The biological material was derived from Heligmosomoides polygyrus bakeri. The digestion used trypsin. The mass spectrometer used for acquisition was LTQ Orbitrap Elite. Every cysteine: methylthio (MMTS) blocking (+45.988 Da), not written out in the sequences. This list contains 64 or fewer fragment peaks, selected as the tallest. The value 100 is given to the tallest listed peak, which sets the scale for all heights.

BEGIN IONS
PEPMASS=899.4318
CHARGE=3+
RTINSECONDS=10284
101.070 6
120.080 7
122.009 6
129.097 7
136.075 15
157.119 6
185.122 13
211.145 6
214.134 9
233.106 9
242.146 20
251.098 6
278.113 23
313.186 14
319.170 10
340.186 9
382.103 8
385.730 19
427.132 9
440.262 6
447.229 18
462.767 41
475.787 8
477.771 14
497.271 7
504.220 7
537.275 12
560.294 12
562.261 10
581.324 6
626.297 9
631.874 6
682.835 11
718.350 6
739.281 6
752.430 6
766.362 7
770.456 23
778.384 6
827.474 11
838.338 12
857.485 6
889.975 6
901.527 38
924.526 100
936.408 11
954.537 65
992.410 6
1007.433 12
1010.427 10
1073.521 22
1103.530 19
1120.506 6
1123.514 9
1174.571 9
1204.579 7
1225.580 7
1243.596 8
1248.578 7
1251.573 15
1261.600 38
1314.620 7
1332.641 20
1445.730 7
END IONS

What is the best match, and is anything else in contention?
YSCPLEVTAIQIASTCPGPLIQSGR, 0.99

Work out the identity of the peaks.
* 924.526 = y9
* 462.767 = y9 2+
* 1261.600 = y12
* 770.456 = y7
* 1073.521 = y10
* 1332.641 = y13
* 385.730 = y7 2+
* 447.229 = y4
* 136.075 = imm Y
* 1251.573 = b11
* 313.186 = internal AIQ
* 838.338 = b7
* 827.474 = y8
* 1010.427 = b9
* 319.170 = y3
* 1174.571 = y11
* 1123.514 = b10
* 340.186 = internal PLE
* 1243.596 = y12-H2O
* 1314.620 = y13-H2O
* 1445.730 = y14
* 739.281 = b6
* 992.410 = b9-H2O
* 101.070 = imm Q
* 211.145 = internal PL
* 778.384 = y15-H2O 2+

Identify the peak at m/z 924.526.
m/z 924.526 is due to y9, that is, the last 9 residues (PGPLIQSGR), charge 1+.